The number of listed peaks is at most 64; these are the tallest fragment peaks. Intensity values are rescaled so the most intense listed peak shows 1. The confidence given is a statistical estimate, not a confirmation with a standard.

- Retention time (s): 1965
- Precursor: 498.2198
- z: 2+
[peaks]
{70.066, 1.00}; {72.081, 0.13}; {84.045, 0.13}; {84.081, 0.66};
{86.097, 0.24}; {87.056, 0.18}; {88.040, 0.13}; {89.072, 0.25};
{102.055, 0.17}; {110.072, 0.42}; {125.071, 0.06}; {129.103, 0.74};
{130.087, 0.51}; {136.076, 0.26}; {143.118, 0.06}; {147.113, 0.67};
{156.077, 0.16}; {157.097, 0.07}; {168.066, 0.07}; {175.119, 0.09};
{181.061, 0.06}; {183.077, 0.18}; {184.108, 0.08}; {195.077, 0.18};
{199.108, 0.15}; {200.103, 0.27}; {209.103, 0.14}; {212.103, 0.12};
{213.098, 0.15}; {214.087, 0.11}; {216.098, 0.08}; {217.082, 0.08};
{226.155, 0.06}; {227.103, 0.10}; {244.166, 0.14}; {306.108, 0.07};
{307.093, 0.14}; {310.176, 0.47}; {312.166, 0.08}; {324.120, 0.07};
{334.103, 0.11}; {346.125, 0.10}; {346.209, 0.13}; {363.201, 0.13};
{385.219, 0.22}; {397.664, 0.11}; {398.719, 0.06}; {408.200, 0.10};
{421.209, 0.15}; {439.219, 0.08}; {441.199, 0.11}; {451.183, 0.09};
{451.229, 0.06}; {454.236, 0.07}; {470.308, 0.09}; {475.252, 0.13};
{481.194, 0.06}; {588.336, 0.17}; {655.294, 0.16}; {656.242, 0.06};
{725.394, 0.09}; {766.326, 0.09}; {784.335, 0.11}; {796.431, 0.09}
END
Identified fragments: 147.11 -> y_1, 310.18 -> y_2, 439.22 -> y_3, 655.29 -> y_5, 784.34 -> y_6, 441.20 -> y_7²⁺, 212.10 -> b_2, 129.10 -> y_1-H2O, 130.09 -> y_1-NH3, 421.21 -> y_3-H2O, 766.33 -> y_6-H2O, 195.08 -> b_2-NH3, 324.12 -> b_3-NH3, 87.06 -> a_1, 184.11 -> a_2, 346.13 -> internal-ESE, 70.07 -> immonium P, 84.05 -> immonium E-H2O, 84.08 -> immonium K-NH3, 102.06 -> immonium E, 136.08 -> immonium Y
Hits:
1. NPESEEYK (prob. 0.99)
Monoisotopic mass: 994.4244 Da
Mass error: +0.7 ppm
Explained intensity: 53%
Residues whose order the peaks leave open: S4-E5
Likely also present: AQAHIEAGAK (2+), giving 200.10 -> b_2, 346.21 -> y_4, 408.20 -> b_4, 475.25 -> y_5, 588.34 -> y_6, 725.39 -> y_7, 796.43 -> y_8

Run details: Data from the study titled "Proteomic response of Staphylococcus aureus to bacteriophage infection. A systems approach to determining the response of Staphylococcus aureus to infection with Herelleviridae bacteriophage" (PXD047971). Source species: Staphylococcus aureus. The sample: strain: SA191REV (sequence type 239); material: cells; medium: LB. Proteins were subjected to digestion with trypsin. Tandem mass spectra were obtained on Q Exactive HF.